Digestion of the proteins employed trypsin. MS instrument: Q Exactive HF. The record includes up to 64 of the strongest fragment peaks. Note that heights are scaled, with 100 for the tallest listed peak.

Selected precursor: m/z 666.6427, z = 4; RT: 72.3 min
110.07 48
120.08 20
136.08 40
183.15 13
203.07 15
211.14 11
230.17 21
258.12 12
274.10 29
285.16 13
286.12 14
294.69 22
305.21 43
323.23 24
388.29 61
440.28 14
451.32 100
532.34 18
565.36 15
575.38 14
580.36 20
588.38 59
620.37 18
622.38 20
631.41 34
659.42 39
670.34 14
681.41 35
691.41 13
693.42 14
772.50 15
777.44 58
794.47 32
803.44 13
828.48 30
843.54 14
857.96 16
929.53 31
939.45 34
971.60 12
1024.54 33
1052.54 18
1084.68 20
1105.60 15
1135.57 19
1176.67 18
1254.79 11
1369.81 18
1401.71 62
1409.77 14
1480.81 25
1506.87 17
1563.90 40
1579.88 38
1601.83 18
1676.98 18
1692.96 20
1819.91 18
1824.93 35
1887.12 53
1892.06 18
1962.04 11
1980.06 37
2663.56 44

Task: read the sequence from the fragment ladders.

Precursor m/z = 666.6427, charge = 4+, neutral mass = 2662.542 Da.

Start at 19.018 (water plus a proton) and follow the y series from the C-terminus:
y1 451.32: +432.30 = K(+304.21)
y2 588.38: +137.06 = H
y3 659.42: +71.04 = A
y4 772.50: +113.08 = L/I
y5 843.54: +71.04 = A
y6 971.60: +128.06 = Q
y7 1084.68: +113.08 = L/I
y9 1254.79: +170.11 = possibly A + V, or G + L/I
y10 1369.81: +115.02 = D
y11 1506.87: +137.06 = H
y12 1563.90: +57.03 = G
y13 1676.98: +113.08 = L/I
y15 1887.12: +210.14 = possibly L/I + P
Subtracting the last y ion from MH+: 776.43 = a gap of unknown composition

b ladder as read from the N-terminus, with a proton (1.007) as the base:
b2 203.07: +202.06 = possibly A + M, or D + S
b3 274.10: +71.03 = A
b5 777.44: +503.34 = possibly A + K(+304.21)
b? 1409.77: +632.33 = a gap of unknown composition
b? 1480.81: +71.04 = A
b? 1579.88: +99.07 = V
b? 1692.96: +113.08 = L/I
b? 1892.06: +199.10 = possibly A + Q

Result: <gap 202.06>A<gap 503.34><gap 210.14>LGHDAVLQALAHK[TMTpro], incomplete where a mass is shown. L = Leu or Ile.

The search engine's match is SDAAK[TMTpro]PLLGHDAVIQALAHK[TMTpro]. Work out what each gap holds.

SD accounts for the 202.06 gap (calc. 202.059).
AK[TMTpro] accounts for the 503.34 gap (calc. 503.339).
PL accounts for the 210.14 gap (calc. 210.137).
Peptide mass: 2662.542 Da (calculated).

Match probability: 99%
Identified fragments:
m/z 451.32: y1
m/z 588.38: y2
m/z 294.69: y2++
m/z 659.42: y3
m/z 772.50: y4
m/z 843.54: y5
m/z 971.60: y6
m/z 1084.68: y7
m/z 1254.79: y9
m/z 1369.81: y10
m/z 1506.87: y11
m/z 1563.90: y12
m/z 1676.98: y13
m/z 1887.12: y15
m/z 203.07: b2
m/z 274.10: b3
m/z 777.44: b5
m/z 1409.77: b11
m/z 1480.81: b12
m/z 1579.88: b13
m/z 1692.96: b14
m/z 1892.06: b16
m/z 2663.56: parent
m/z 183.15: int PL-CO
m/z 211.14: int PL
m/z 575.38: int AAK[TMTpro]
m/z 110.07: imm. H
m/z 305.21: cleaved tag